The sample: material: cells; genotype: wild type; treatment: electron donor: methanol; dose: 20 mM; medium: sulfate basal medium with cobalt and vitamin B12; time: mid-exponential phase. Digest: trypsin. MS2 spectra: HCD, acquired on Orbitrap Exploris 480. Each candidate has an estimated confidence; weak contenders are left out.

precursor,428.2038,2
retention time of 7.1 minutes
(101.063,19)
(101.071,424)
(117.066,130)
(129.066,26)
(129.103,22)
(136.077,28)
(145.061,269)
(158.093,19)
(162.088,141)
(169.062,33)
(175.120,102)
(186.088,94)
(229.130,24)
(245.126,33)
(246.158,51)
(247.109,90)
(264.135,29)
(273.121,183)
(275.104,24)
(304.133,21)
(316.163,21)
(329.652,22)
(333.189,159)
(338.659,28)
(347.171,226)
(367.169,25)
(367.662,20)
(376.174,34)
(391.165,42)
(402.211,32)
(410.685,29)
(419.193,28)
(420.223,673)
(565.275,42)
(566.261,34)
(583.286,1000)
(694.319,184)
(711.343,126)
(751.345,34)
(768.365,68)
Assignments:
m/z 175.120: y1
m/z 246.158: y2
m/z 333.189: y3
m/z 420.223: y4
m/z 583.286: y5
m/z 711.343: y6
m/z 768.365: y7
m/z 145.061: b2
m/z 273.121: b3
m/z 158.093: y1-NH3
m/z 229.130: y2-NH3
m/z 316.163: y3-NH3
m/z 402.211: y4-H2O
m/z 565.275: y5-H2O
m/z 566.261: y5-NH3
m/z 694.319: y6-NH3
m/z 347.171: y6-H2O++
m/z 751.345: y7-NH3
m/z 376.174: y7-NH3++
m/z 117.066: a2
m/z 245.126: a3
m/z 186.088: internal-GQ
m/z 101.071: immonium Q
m/z 136.077: immonium Y
Peptide matches:
#1 SGQYSSAR (0.99)
Elemental formula: C34H54N12O14 | Intensity explained: 87% | Bonds covered: 7 of 7 | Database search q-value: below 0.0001 | Protein: Type I-C CRISPR-associated protein Cas7/Csd2 (cas7c, A0A4P6HPD2) | Protein positions: 246-253 | Neutral mass: 854.393 Da